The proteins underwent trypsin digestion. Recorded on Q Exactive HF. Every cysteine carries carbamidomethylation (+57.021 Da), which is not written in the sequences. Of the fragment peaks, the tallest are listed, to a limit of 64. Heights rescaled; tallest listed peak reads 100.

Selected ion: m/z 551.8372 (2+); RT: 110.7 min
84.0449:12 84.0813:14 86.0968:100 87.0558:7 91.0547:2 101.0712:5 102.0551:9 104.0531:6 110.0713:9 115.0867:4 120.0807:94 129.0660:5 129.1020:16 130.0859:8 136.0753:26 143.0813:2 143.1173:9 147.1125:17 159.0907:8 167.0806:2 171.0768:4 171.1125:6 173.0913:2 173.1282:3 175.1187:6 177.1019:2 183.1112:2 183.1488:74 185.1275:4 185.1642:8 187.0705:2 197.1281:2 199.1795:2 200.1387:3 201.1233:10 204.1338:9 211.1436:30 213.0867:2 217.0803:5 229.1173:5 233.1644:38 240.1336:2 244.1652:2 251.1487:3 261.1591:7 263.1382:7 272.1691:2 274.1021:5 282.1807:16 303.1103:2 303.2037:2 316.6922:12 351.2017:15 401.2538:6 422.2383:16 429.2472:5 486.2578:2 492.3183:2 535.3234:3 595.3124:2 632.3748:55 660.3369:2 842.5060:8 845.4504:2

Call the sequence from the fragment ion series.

Neutral precursor mass: 1101.660 Da, from m/z 551.8372 at charge 2+.

y series read C-terminus first; origin at water plus a proton (19.018):
y1 147.1125: +128.0947 = K
y2 204.1338: +57.0213 = G
y3 351.2017: +147.0679 = F
y4 422.2383: +71.0366 = A
y5 535.3234: +113.0851 = L/I
y6 632.3748: +97.0514 = P
y8 842.5060: +210.1312 = a gap consistent with L/I + P
From: last y ion; to: whole peptide (MH+); difference: 260.16 = a gap consistent with F + L/I

Sequence with mass gaps: [260.16 Da][210.1312 Da]PLAFGK. L is written for L/I.

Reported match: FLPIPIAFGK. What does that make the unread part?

260.16 Da is FL, whose residues add up to 260.152.
210.1312 Da is PI, whose residues add up to 210.137.
Peptide mass: 1101.659 Da (calculated).

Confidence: almost certain, 99%
Fragment annotation: y1 = 147.1125, y2 = 204.1338, y3 = 351.2017, y4 = 422.2383, y5 = 535.3234, y6 = 632.3748, y6++ = 316.6922, y8 = 842.5060, b2 = 261.1591, y1-H2O = 129.1020, y1-NH3 = 130.0859, a2 = 233.1644, int LP-CO = 183.1488, int IA = 185.1275, int LP = 211.1436, int PIA = 282.1807, int PIAF = 429.2472, int PIPIA = 492.3183, Imm-K-NH3 = 84.0813, Imm-L/I = 86.0968, Imm-F = 120.0807